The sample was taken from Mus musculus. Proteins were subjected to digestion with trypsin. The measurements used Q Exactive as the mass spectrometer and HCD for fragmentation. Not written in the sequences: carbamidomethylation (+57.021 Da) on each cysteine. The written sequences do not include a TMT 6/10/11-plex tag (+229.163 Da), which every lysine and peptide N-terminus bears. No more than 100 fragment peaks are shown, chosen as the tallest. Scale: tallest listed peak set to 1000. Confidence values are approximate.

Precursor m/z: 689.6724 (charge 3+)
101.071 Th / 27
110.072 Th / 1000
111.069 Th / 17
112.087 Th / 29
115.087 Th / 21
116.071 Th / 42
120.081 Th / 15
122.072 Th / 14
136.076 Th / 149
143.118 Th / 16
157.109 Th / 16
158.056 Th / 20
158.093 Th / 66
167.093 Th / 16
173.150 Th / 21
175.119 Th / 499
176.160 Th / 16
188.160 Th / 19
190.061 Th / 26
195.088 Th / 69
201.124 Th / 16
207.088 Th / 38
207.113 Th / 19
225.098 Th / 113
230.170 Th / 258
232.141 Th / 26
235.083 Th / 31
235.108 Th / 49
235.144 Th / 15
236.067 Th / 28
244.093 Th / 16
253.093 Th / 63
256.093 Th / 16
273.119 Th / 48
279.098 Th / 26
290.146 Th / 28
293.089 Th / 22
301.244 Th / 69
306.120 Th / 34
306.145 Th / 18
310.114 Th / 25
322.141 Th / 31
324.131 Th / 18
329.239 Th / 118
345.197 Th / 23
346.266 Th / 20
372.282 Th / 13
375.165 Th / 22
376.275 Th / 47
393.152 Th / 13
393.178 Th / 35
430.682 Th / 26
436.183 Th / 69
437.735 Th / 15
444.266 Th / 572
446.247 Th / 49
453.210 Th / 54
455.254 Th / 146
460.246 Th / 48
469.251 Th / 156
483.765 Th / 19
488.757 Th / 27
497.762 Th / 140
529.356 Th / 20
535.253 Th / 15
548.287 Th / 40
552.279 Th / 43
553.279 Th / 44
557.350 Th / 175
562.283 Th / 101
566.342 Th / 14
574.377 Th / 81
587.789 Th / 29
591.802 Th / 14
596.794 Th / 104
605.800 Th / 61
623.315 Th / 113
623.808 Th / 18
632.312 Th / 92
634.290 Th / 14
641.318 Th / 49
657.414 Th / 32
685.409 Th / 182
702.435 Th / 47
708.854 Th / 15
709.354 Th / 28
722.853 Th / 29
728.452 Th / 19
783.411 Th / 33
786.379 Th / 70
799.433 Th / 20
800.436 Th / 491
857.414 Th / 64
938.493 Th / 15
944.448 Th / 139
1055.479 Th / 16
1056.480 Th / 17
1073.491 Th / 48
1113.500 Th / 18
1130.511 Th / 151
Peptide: VDLQDHGESAYAVYDR [0.99]
Share of listed intensity explained: 84%; Backbone bonds with an ion: 15 of 15; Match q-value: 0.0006; From protein: Tenascin (Tnc, Q80YX1); Position in protein: 1983-1998; Measured neutral mass: 2065.995 Da; Stretches of unproven order: none
Labelled peaks:
175.119: y1
290.146: y2
453.210: y3
552.279: y4
623.315: y5
786.379: y6
857.414: y7
944.448: y8
1073.491: y9
1130.511: y10
634.290: y11²⁺
329.239: b1
444.266: b2
557.350: b3
685.409: b4
800.436: b5
469.251: b6²⁺
497.762: b7²⁺
562.283: b8²⁺
605.800: b9²⁺
641.318: b10²⁺
722.853: b11²⁺
157.109: y1-H2O
158.093: y1-NH3
273.119: y2-NH3
436.183: y3-NH3
535.253: y4-NH3
1055.479: y9-H2O
783.411: b5-NH3
460.246: b6-H2O²⁺
488.757: b7-H2O²⁺
553.279: b8-H2O²⁺
596.794: b9-H2O²⁺
632.312: b10-H2O²⁺
301.244: a1
529.356: a3
657.414: a4
167.093: internal HG-CO
195.088: internal HG
207.113: internal AY-CO
225.098: internal DH-CO
235.108: internal AY
244.093: internal QD
253.093: internal DH
279.098: internal YD
306.120: internal HGE-H2O
306.145: internal AYA
310.114: internal DHG
322.141: internal SAY
324.131: internal HGE
393.178: internal SAYA
101.071: Imm-Q
110.072: Imm-H
112.087: Imm-R-NH3
136.076: Imm-Y
230.170: tag ion
1056.480: y9-H2O 13C